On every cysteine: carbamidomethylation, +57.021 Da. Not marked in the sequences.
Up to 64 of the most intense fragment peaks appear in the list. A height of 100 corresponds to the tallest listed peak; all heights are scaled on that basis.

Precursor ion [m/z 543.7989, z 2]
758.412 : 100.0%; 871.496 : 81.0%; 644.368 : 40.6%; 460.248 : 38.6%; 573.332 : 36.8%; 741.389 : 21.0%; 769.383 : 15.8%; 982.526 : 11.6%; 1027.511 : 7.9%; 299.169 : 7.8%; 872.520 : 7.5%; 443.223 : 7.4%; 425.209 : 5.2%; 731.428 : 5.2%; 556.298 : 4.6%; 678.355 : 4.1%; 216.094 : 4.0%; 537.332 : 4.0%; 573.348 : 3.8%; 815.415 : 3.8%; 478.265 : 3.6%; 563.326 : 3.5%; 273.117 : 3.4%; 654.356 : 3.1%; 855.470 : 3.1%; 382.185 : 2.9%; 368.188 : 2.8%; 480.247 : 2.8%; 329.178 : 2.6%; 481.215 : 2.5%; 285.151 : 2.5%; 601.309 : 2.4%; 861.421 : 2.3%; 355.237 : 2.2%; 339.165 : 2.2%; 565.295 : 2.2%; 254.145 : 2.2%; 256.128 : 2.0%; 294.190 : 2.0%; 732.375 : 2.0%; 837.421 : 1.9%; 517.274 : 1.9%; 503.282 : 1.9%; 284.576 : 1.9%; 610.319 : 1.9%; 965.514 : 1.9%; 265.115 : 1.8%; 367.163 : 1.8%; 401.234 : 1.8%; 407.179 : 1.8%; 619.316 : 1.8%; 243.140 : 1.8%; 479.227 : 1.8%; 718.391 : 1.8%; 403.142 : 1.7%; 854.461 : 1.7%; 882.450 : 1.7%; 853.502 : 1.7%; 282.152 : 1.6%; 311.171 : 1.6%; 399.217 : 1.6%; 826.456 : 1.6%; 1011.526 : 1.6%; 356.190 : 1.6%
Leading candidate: SQINALGLDR
Confidence: 99%
Modified residues: none
Chemical formula: C45H79N15O16
Share of listed intensity explained: 73%
Fragment matches: 216.094 -> b2, 273.117 -> y2-NH3, 299.169 -> int. INA, 311.171 -> b3-H2O, 329.178 -> b3, 356.190 -> int. QIN, 425.209 -> b4-H2O, 443.223 -> b4, 460.248 -> y4, 573.332 -> y5, 610.319 -> b6-NH3, 644.368 -> y6, 741.389 -> y7-NH3, 758.412 -> y7, 854.461 -> y8-NH3, 871.496 -> y8, 982.526 -> y9-NH3

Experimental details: Enzymatic digestion was performed using trypsin. Instrument used: timsTOF Pro.